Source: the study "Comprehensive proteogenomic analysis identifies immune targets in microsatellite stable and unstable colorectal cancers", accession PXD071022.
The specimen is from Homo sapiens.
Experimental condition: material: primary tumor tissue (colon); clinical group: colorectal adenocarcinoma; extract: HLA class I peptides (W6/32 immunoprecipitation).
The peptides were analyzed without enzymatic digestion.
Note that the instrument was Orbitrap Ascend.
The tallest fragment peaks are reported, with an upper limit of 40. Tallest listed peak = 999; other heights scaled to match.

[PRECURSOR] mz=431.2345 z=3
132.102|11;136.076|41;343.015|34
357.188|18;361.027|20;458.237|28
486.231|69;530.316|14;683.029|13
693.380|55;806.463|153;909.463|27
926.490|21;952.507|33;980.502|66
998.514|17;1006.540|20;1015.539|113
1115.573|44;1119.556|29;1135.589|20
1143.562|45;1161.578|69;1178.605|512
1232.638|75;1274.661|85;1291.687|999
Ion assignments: 132.10 -> y1+, 806.46 -> y6+, 1006.54 -> y8+, 1135.59 -> y9+, 357.19 -> b3+, 486.23 -> b4+, 926.49 -> b7+, 909.46 -> b7-NH3+, 980.50 -> b8-NH3+, 1143.56 -> b9-NH3+, 458.24 -> a4+, 1291.69 -> prec+, 136.08 -> imm(Y)
First choice: REAEQRRAYL (confident, 99%)
Monoisotopic mass: 1290.6793 Da | Precursor error: +1.8 ppm | Matched intensity: 58% | Bonds covered: 6 of 9 | Protein match: HLA class I histocompatibility antigen, B alpha chain (HLA-B, P01889) | Taxon: Homo sapiens | Neutral mass: 1290.682 Da